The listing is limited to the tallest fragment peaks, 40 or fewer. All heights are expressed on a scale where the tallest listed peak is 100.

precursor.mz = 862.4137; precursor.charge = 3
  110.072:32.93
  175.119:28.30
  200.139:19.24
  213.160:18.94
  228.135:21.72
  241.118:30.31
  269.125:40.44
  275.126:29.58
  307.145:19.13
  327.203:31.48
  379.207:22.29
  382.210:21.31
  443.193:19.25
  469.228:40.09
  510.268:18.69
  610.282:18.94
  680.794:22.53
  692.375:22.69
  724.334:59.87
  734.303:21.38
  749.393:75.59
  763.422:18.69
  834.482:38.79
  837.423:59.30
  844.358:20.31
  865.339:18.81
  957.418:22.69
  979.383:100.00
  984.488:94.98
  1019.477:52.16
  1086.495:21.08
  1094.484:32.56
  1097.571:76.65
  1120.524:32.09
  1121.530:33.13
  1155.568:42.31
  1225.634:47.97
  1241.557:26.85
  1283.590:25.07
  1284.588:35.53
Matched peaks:
mz,ion
175.12,y1
724.33,y6
837.42,y7
984.49,y8
1097.57,y9
1225.63,y10
275.13,b2
734.30,b6
865.34,b7
979.38,b8
680.79,b12^2+
200.14,internal NL-CO
228.14,internal NL
269.13,internal NPG
382.21,internal PGNL
510.27,internal PGNLQ
110.07,imm(H)
Call: HHVMNDMNPGNLQLFINAYNSR (high)
Modifications: none; Calculated monoisotopic mass: 2584.2063 Da; Mass error: +5.0 ppm; Matched intensity: 50%; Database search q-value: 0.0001; Measured neutral mass: 2584.219 Da; Order not shown by the fragments: V3-D6, P9-L12, N17-S21

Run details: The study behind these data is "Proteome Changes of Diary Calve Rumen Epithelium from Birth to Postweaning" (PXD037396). Sampled organism(s): Bos taurus. The sample: strain: Holstein; material: rumen epithelium. Enzymatic digestion was performed using trypsin. Instrument used: Q Exactive HF. Fragmentation used: HCD.